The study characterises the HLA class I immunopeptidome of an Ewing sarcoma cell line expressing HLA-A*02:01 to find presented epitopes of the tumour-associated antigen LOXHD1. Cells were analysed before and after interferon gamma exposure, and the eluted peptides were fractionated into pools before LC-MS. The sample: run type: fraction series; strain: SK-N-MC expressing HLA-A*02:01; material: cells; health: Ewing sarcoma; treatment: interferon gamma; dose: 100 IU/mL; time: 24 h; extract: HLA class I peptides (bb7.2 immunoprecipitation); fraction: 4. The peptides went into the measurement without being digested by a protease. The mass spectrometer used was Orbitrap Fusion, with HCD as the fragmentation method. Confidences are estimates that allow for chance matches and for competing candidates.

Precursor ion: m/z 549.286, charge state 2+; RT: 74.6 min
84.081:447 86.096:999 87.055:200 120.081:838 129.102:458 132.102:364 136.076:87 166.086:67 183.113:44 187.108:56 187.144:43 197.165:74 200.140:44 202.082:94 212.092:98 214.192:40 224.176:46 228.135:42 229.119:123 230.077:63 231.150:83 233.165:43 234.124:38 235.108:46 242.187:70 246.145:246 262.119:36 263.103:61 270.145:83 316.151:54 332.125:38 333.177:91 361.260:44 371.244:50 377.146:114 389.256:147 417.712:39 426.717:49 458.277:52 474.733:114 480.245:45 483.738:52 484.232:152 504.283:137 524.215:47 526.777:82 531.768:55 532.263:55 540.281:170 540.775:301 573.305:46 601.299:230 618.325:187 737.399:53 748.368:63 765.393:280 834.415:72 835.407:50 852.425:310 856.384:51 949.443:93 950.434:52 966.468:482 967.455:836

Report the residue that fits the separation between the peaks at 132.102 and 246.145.
They sit 114.043 apart, and that matches asparagine (N) (residue mass 114.043).

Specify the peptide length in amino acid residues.
Peptide length = 9 residues.

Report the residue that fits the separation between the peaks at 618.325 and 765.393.
Here the gap is 147.068, a match for phenylalanine (F) with its residue mass of 147.068.

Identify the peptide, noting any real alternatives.
1. KIFDNFSNL (99%)

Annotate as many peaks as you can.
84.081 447 immonium K-17
86.096 999 immonium L/I
87.055 200 immonium N
120.081 838 immonium F
129.102 458 none
132.102 364 y1
136.076 87 none
166.086 67 none
183.113 44 none
187.108 56 none
187.144 43 none
197.165 74 none
200.140 44 none
202.082 94 internal-SN
212.092 98 none
214.192 40 a2
224.176 46 b2-18
228.135 42 y2-18
229.119 123 y2-17
230.077 63 internal-DN
231.150 83 none
233.165 43 none
234.124 38 internal-NF-28
235.108 46 internal-FS
242.187 70 b2
246.145 246 y2
262.119 36 internal-NF
263.103 61 internal-FD
270.145 83 none
316.151 54 y3-17
332.125 38 none
333.177 91 y3
361.260 44 a3
371.244 50 b3-18
377.146 114 internal-FDN
389.256 147 b3
417.712 39 b7-18^2+
426.717 49 b7^2+
458.277 52 none
474.733 114 b8-18^2+
480.245 45 y4
483.738 52 b8^2+
484.232 152 none
504.283 137 b4
524.215 47 internal-FDNF
526.777 82 none
531.768 55 none
532.263 55 none
540.281 170 parent-18^2+
540.775 301 parent-17^2+
573.305 46 none
601.299 230 b5-17
618.325 187 b5
737.399 53 a6
748.368 63 b6-17
765.393 280 b6
834.415 72 b7-18
835.407 50 b7-17
852.425 310 b7
856.384 51 y7
949.443 93 b8-17
950.434 52 none
966.468 482 b8
967.455 836 none

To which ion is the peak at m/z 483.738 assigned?
At m/z 483.738 the ion is b8^2+, which denotes the first 8 residues (KIFDNFSN), charge 2+.

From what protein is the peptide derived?
Zinc finger protein 195 (ZNF195, O14628), residues 223 to 231.